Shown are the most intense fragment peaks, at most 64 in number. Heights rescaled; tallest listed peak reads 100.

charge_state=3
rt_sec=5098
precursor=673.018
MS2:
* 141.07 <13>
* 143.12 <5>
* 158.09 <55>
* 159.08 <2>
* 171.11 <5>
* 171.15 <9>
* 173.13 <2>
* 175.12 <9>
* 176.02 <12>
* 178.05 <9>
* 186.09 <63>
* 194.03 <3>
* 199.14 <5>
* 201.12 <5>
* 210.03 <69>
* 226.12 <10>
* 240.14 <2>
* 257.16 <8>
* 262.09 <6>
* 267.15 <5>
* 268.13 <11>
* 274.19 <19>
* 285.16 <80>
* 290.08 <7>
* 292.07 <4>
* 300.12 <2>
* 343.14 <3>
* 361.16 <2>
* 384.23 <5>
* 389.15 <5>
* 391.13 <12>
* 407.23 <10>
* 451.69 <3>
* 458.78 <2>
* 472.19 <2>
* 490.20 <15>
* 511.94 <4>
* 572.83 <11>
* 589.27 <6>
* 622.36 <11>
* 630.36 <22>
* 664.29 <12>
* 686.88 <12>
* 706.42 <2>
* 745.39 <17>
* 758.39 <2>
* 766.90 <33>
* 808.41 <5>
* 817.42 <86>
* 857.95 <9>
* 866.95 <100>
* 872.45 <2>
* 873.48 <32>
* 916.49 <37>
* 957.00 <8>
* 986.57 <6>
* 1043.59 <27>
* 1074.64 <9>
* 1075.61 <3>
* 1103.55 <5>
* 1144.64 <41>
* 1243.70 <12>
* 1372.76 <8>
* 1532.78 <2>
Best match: NAVVTC(+57.02)EVTGIKDGGLEVR [very strong]
Molecular formula: C84H145N25O30S
Bonds covered: 14 of 18
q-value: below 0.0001
Measured neutral mass: 2016.032 Da
Stretches of unproven order: N1-A2, G14-E17
Labelled peaks:
141.07 → internal TG-H2O
143.12 → internal AV-CO
158.09 → a2
159.08 → internal TG
171.11 → internal AV
171.15 → internal VV-CO
173.13 → internal VT-CO
175.12 → y1
186.09 → b2
199.14 → internal VV
201.12 → internal VT
257.16 → a3
262.09 → internal TC(+57.02)
267.15 → b3-H2O
268.13 → b3-NH3
274.19 → y2
285.16 → b3
290.08 → internal C(+57.02)E
343.14 → internal VTC(+57.02)-H2O
361.16 → internal VTC(+57.02)
384.23 → b4
389.15 → internal C(+57.02)EV
391.13 → internal TC(+57.02)E
490.20 → internal VTC(+57.02)E
572.83 → y11^2+
622.36 → y12^2+
630.36 → y6
686.88 → y13^2+
745.39 → y7
766.90 → y14^2+
808.41 → y15-H2O^2+
817.42 → y15^2+
857.95 → y16-H2O^2+
866.95 → y16^2+
873.48 → y8
916.49 → y17^2+
986.57 → y9
1043.59 → y10
1144.64 → y11
1243.70 → y12
1372.76 → y13
1532.78 → y14

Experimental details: Digest: trypsin. The experiment used Q Exactive as its mass spectrometer.